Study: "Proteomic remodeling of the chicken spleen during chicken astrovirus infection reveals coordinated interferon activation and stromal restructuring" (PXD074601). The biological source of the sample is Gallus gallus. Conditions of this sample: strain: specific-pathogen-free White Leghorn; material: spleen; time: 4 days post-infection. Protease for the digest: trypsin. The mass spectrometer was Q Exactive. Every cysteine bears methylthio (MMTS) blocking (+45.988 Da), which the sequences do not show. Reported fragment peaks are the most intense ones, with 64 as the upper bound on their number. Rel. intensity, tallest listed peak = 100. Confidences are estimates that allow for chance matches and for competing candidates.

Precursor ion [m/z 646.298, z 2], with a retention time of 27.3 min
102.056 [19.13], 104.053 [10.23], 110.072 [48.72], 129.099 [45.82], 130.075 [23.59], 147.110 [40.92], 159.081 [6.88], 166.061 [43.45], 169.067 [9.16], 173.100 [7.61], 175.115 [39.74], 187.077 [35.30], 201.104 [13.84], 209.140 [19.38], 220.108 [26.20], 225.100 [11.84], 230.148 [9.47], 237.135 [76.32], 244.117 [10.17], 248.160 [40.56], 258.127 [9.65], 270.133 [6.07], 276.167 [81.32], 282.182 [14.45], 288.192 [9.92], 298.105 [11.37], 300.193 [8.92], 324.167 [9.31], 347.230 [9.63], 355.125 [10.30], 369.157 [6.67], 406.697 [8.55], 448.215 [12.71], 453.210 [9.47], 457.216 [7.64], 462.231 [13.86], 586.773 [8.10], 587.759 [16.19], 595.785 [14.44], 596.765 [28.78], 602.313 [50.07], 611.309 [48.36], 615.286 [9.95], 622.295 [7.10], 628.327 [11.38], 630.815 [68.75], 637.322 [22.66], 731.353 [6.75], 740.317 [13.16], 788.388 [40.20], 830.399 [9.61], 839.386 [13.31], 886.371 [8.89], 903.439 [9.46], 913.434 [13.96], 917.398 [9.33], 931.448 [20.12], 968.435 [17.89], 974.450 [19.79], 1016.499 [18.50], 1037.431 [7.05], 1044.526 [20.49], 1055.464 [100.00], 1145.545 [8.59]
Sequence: VHSEVYDADTR (99%)
Molecular formula: C54H82N16O21 | Theoretical neutral mass: 1290.5840 Da | Matched intensity: 34% | Cleavages seen: 7 of 10 | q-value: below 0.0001 | Precursor neutral mass: 1290.581 Da | Residues whose order the peaks leave open: Y6-D7, A8-D9, T10-R11
What each peak is: y2 = 276.167 | y4 = 462.231 | y6 = 740.317 | y7 = 839.386 | y8 = 968.435 | y9 = 1055.464 | y10++ = 596.765 | b2 = 237.135 | b3 = 324.167 | b4 = 453.210 | y10-H2O++ = 587.759 | a2 = 209.140 | Imm-E = 102.056 | Imm-H = 110.072